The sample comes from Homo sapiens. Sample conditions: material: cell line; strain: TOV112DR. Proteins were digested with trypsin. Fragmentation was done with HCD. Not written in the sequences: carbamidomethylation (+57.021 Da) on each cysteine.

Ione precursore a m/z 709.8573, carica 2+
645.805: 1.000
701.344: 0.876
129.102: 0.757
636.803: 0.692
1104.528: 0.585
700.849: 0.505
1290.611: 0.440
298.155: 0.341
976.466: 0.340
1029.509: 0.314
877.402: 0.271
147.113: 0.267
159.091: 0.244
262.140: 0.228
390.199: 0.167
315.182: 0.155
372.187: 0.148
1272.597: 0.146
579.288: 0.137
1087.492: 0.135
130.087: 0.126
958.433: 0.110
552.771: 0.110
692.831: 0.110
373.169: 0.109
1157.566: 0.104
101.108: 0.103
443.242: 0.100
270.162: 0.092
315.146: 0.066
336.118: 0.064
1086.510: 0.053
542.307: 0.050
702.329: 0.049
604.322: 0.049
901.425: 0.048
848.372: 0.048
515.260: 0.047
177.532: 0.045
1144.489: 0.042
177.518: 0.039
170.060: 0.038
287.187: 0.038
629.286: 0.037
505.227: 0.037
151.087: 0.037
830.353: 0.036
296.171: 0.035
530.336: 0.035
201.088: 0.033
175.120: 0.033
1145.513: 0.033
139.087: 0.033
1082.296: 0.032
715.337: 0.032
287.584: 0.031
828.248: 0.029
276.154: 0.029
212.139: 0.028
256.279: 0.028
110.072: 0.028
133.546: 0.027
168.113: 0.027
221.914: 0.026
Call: KWQVSREDQDK [0.99]
PTMs: none
Chemical formula: C60H95N19O21
Theoretical neutral mass: 1417.6950 Da
Precursor error: +3.6 ppm
Cleavages seen: 8 of 10
Protein: Acetyl-CoA acetyltransferase, cytosolic (ACAT2, Q9BWD1)
Protein positions: 170-180
Precursor neutral mass: 1417.700 Da
Identified fragments:
a1+ 101.108
y1-H2O+ 129.102
y1-NH3+ 130.087
y1+ 147.113
imm(W) 159.091
y2+ 262.140
a2+ 287.187
b2-NH3+ 298.155
int. WQ 315.146
b2+ 315.182
y3-H2O+ 372.187
y3-NH3+ 373.169
y3+ 390.199
b3+ 443.242
y4+ 505.227
b8++ 515.260
b4+ 542.307
y9++ 552.771
b9++ 579.288
b10++ 636.803
y10++ 645.805
p-H2O++ 700.849
p-NH3++ 701.344
y7+ 877.402
y8+ 976.466
b8+ 1029.509
y9-H2O+ 1086.510
y9-NH3+ 1087.492
y9+ 1104.528
b9+ 1157.566
b10+ 1272.597
y10+ 1290.611